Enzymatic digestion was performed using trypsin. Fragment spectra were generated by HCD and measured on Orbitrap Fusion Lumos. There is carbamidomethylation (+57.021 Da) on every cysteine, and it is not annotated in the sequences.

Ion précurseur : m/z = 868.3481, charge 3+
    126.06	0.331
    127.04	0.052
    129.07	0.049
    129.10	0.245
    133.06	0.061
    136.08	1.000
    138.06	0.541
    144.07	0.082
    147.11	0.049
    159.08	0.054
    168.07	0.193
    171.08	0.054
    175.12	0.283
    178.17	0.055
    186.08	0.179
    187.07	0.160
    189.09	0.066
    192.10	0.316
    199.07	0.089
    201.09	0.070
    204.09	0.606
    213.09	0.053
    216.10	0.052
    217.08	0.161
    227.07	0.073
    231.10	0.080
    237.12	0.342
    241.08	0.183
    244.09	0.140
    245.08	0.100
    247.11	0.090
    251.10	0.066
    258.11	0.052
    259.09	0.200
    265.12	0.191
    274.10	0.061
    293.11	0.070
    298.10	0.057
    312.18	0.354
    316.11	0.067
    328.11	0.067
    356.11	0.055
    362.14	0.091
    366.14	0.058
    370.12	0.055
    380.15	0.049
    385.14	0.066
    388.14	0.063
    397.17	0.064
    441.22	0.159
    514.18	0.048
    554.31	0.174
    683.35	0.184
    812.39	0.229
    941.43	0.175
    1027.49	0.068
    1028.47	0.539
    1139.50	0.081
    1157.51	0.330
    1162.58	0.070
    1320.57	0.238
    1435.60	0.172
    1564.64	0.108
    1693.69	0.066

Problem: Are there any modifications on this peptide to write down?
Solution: Yes. Modification entry: deamidation on Q17 and deamidation on Q19.

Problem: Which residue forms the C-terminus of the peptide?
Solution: Arginine [R].

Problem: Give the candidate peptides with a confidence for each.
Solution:
1) YTDQSGEEEEDYESEEQ(deam)LQ(deam)HR [99%]

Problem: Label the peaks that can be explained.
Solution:
175.12 y1
312.18 y2
441.22 y3
554.31 y4
683.35 y5
812.39 y6
941.43 y7
1028.47 y8
1157.51 y9
1320.57 y10
1435.60 y11
1564.64 y12
1693.69 y13
265.12 b2
380.15 b3
1139.50 y9-18
247.11 b2-18
362.14 b3-18
237.12 a2
159.08 internal GE-28
187.07 internal GE
189.09 internal TD-28
199.07 internal TD-18
216.10 internal QS
217.08 internal TD
227.07 internal ED-18
231.10 internal EE-28
241.08 internal EE-18
244.09 internal DQ
245.08 internal ED
259.09 internal EE
274.10 internal SGE
293.11 internal YE
298.10 internal GEE-18
316.11 internal GEE
370.12 internal EEE-18
388.14 internal EEE
136.08 Y immonium

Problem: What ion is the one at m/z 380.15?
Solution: It is b3 at m/z 380.15: the first 3 residues (YTD), charge 1+.

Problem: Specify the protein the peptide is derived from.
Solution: Ubiquinone biosynthesis protein COQ9, mitochondrial (Coq9, Q8K1Z0, Mus musculus), residues 77 to 97.